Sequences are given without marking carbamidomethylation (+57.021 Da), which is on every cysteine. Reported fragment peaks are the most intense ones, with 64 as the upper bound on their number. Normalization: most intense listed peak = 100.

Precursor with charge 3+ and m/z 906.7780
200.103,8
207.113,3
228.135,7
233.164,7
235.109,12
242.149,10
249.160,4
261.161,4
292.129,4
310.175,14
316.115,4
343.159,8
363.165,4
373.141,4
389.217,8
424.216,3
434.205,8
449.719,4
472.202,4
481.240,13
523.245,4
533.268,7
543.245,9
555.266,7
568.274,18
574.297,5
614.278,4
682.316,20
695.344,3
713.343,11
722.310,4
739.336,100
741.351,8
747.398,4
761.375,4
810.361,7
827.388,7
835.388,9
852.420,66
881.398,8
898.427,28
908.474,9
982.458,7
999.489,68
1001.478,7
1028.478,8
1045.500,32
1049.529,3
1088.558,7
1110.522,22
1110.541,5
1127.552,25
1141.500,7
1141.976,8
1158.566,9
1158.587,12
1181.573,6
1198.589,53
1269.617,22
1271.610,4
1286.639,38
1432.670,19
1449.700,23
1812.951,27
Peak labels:
- y_2 +YK, 310.18
- y_3 +N, 424.22
- y_4 +G, 481.24
- y_5 +S, 568.27
- y_6 +N, 682.32
- y_7 +G, 739.34
- y_8 +L, 852.42
- y_9 +F, 999.49
- y_10 +Q, 1127.55
- y_11 +A, 1198.59
- y_12 +A, 1269.62
- y_13 +Y, 1432.67
- y_20²⁺, 1088.56
- b_3 +AGV, 228.14
- b_4 +D, 343.16
- b_5 +E, 472.20
- b_6 +A, 543.25
- b_8 +GL, 713.34
- b_9 +N, 827.39
- b_10 +A, 898.43
- b_11 +F, 1045.50
- b_12 +L, 1158.59
- b_13 +Q, 1286.64
- b_14 +Y, 1449.70
- y_7-NH3, 722.31
- y_8-NH3, 835.39
- y_9-NH3, 982.46
- y_10-NH3, 1110.52
- y_10-H2O²⁺, 555.27
- y_11-NH3, 1181.57
- b_8-H2O, 695.34
- b_9-NH3, 810.36
- b_10-NH3, 881.40
- b_11-NH3, 1028.48
- internal AQ, 200.10
- internal YA-CO, 207.11
- internal FL-CO, 233.16
- internal YA, 235.11
- internal LQ, 242.15
- internal FL, 261.16
- internal QY, 292.13
- internal DEA, 316.12
- internal QYA, 363.17
- internal FLQ, 389.22
- internal QYAA, 434.21
Suggested sequence: AGVDEAGLNAFLQYAAQFLGNSGNYK
ID confidence: 99%
PTMs: none
Error: +1.3 ppm
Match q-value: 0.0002
Neutral mass: 2717.312 Da
Order taken from the database: A1-V3, G7-L8, Y25-K26

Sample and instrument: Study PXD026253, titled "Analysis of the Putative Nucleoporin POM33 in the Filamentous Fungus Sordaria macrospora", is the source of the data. The biological material was derived from Sordaria macrospora. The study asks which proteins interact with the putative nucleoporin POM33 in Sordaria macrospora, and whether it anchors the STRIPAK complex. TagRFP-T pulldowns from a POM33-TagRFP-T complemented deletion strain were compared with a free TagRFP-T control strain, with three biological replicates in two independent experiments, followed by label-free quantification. The sample: material: mycelium; medium: biomalt maize medium (BMM), liquid; time: 3 days growth; extract: anti-TagRFP-T pulldown, in-gel tryptic digest. Digested with trypsin. Recorded on Q Exactive HF. The software merged each recognised isotope cluster into one peak at charge 1.